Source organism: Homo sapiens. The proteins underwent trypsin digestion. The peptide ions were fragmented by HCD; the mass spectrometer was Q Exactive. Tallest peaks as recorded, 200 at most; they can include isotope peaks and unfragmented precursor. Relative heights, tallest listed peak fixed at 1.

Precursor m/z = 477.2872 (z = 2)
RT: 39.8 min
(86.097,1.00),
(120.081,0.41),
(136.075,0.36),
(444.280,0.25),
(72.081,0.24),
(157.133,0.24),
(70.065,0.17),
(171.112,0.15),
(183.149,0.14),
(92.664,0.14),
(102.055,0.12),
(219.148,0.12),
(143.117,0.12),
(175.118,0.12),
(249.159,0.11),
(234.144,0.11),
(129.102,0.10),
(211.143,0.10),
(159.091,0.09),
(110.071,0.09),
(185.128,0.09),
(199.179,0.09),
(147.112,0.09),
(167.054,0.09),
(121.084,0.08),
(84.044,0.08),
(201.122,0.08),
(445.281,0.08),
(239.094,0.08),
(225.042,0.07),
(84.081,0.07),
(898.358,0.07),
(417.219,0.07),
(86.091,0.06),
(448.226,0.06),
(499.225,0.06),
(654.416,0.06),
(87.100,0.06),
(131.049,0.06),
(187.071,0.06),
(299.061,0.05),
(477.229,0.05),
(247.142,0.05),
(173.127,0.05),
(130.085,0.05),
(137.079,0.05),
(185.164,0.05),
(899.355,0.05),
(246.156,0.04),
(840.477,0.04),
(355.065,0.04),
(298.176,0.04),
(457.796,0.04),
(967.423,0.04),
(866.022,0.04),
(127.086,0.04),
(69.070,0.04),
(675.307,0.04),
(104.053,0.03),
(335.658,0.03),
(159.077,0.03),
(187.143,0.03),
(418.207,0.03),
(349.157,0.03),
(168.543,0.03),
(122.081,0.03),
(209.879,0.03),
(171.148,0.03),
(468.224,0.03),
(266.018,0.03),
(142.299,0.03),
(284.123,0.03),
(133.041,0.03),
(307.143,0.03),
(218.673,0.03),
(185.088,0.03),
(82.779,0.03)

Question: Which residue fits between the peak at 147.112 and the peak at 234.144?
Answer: The gap comes to 87.032. The residue that fits is serine (S), residue mass 87.032.

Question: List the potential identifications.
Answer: {"LGEPIPISK": 0.99}

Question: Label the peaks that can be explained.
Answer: Imm-P at 70.065; Imm-E-H2O at 84.044; Imm-K-NH3 at 84.081; Imm-L/I at 86.097; Imm-L/I iso1 at 87.100; Imm-E at 102.055; y1-H2O at 129.102; y1-NH3 at 130.085; a2 at 143.117; y1 at 147.112; b2 at 171.112; y2 at 234.144; GEP internal at 284.123; PIS internal at 298.176; y4 at 444.280; y4 iso1 at 445.281; y6 at 654.416; y8 at 840.477